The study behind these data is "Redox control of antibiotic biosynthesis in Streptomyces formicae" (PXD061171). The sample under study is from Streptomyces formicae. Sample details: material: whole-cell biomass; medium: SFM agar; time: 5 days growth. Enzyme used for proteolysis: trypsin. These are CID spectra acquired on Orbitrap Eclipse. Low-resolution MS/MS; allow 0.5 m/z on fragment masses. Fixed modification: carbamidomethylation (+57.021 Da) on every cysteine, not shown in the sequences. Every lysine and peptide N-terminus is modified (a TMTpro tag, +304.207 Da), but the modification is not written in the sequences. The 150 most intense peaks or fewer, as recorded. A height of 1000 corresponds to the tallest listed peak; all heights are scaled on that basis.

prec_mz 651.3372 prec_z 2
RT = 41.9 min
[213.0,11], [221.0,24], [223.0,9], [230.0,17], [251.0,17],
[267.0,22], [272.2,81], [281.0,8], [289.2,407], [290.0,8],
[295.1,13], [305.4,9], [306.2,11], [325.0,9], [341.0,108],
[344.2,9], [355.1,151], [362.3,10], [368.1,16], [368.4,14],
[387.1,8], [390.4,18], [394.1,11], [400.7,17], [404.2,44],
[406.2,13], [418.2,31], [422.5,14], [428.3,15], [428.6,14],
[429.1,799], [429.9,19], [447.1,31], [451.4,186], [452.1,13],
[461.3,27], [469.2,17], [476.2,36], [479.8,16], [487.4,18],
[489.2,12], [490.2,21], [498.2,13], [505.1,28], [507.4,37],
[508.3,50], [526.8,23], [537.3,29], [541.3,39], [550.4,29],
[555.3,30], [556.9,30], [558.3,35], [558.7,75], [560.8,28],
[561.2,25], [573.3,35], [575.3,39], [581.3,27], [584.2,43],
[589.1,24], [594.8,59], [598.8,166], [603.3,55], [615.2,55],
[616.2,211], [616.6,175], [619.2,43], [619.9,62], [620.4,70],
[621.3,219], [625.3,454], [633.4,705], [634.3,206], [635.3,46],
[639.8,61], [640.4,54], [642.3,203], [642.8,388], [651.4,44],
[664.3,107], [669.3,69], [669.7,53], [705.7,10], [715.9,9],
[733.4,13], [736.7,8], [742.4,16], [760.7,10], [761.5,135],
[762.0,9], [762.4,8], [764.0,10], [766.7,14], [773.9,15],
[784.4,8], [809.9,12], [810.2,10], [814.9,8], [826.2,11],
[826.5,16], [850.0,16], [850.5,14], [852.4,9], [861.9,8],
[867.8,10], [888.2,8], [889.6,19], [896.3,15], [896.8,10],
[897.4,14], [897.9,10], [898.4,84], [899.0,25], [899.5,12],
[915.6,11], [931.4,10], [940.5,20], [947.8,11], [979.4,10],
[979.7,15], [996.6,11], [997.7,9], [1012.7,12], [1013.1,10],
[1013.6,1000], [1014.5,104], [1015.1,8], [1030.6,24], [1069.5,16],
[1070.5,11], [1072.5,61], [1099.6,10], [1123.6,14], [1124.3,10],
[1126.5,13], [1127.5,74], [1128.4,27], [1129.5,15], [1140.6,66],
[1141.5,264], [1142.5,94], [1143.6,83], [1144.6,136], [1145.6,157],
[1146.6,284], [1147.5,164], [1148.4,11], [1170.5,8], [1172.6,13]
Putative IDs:
1) GNWVHDNR	99%
Modified residues: only the fixed ones | Chemical formula: C50[13C]7H85N17[15N]2O16 | Calculated mass: 1300.6597 Da | Precursor mass error: +0.1 ppm | Matched intensity: 23% | Bonds covered: 6 of 7 | Source protein: Lipoprotein (KY5_0159c, A0A291Q0Z9) | Protein positions: 253-260 | Taxon: Streptomyces formicae | Order taken from the database: G1-N2
Peaks accounted for: 272.2 is y2-NH3 | 289.2 is y2 | 404.2 is y3 | 476.2 is b2 | 541.3 is y4 | 640.4 is y5 | 642.3 is precursor-H2O++ | 761.5 is b4 | 898.4 is b5 | 1013.6 is b6 | 1014.5 is b6 isotope | 1127.5 is b7 | 1128.4 is b7 isotope